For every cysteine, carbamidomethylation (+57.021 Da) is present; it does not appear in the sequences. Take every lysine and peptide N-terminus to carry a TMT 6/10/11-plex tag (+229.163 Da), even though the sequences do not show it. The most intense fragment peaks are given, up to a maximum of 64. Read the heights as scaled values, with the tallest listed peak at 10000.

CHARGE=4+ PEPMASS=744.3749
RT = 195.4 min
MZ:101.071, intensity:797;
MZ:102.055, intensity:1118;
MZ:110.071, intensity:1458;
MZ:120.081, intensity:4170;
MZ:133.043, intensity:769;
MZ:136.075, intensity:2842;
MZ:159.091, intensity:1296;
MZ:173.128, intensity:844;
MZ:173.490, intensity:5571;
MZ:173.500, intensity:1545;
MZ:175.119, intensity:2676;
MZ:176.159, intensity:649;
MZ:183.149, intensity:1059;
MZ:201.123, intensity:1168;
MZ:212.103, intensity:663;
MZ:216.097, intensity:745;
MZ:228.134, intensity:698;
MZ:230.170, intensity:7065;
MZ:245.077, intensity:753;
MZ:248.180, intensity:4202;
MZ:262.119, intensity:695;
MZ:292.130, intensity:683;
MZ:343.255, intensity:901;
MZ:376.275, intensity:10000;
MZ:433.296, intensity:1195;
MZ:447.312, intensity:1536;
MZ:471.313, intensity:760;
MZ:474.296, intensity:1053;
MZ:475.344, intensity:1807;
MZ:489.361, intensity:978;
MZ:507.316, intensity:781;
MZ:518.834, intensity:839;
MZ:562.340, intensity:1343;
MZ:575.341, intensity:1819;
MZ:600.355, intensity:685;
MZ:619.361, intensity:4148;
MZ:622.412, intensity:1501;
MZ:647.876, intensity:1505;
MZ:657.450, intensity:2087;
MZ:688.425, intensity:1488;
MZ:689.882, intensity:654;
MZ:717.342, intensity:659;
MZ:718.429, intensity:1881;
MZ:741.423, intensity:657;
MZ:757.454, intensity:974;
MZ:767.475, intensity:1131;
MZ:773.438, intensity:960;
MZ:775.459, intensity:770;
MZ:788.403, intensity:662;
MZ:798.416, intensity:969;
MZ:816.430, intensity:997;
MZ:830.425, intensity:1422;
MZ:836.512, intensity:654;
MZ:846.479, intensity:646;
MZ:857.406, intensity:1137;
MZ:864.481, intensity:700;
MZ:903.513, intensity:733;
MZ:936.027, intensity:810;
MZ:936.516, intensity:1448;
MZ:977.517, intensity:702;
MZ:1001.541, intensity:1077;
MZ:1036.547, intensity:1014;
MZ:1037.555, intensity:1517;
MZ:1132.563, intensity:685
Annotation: 101.07: imm Q; 102.06: imm E; 133.04: imm C(cam); 136.08: imm Y; 230.17: tag ion; 376.28: y1; 474.30: b2; 562.34: y3; 575.34: b3; 619.36: y4; 688.43: b4; 718.43: y5; 757.45: b5-H2O; 775.46: b5; 903.51: b6; 977.52: y7; 1132.56: b8-H2O
Best candidate: MLTISQCSLADDAAYQCVVGGEK
Estimated confidence: 0.90
Elemental formula: C120[13C]8H210N30[15N]2O42S3
Calculated monoisotopic mass: 2973.4652 Da
Precursor mass error: +1.8 ppm
Explained intensity: 39%
Backbone bonds with an ion: 10 of 22
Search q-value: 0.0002
Residues the ladder does not order: M1-L2, C7-Q16, C17-V18, G21-E22

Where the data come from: The sample was obtained from Sus scrofa domesticus. Myocardial proteins were digested with trypsin on 30K filters and labelled with TMT10plex. Peptides were separated on a 50 cm C18 nano-column with a 300 min gradient and analysed on an Orbitrap Fusion by DDA with HCD fragmentation. Sample conditions: strain: Large White; material: myocardial tissue. The peptides come from proteins digested with trypsin. Fragment spectra were generated by HCD and measured on Orbitrap Fusion.